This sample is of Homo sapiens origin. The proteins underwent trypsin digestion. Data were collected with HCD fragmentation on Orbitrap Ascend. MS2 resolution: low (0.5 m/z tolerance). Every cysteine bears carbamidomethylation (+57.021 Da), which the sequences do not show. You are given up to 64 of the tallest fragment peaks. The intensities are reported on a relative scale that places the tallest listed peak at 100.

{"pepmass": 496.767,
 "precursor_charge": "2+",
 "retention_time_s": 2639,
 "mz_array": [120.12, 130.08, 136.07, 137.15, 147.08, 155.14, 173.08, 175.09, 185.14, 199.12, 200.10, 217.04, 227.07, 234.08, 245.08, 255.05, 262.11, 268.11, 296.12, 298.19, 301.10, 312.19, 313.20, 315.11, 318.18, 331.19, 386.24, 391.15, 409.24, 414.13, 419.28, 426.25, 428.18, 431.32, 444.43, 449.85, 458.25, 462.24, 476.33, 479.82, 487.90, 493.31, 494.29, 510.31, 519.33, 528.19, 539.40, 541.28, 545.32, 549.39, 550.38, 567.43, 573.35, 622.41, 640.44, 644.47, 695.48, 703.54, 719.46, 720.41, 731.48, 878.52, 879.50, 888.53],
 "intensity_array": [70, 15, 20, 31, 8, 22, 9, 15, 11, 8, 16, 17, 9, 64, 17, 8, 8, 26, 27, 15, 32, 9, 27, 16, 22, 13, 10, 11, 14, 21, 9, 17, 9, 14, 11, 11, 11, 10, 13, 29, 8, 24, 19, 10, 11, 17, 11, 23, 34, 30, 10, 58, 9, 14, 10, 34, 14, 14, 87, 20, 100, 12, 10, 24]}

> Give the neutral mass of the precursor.
With 1.00728 as the proton mass, (m/z − 1.00728) × 2 = 991.519 Da.

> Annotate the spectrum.
155.14 is y1 | 318.18 is y2 | 431.32 is y3 | 545.32 is y4 | 644.47 is y5 | 731.48 is y6 | 878.52 is y7 | 262.11 is b2 | 137.15 is y1-H2O | 245.08 is b2-NH3 | 331.19 is b3-H2O | 234.08 is a2 | 487.90 is precursor-H2O^2 | 120.12 is imm(F) | 136.07 is imm(Y)

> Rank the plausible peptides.
NFSVNLYK[+8.0142] (99%)

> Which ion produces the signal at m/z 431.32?
m/z: 431.32 | Ion: y3 | Description: the last 3 residues (LYK), charge 1+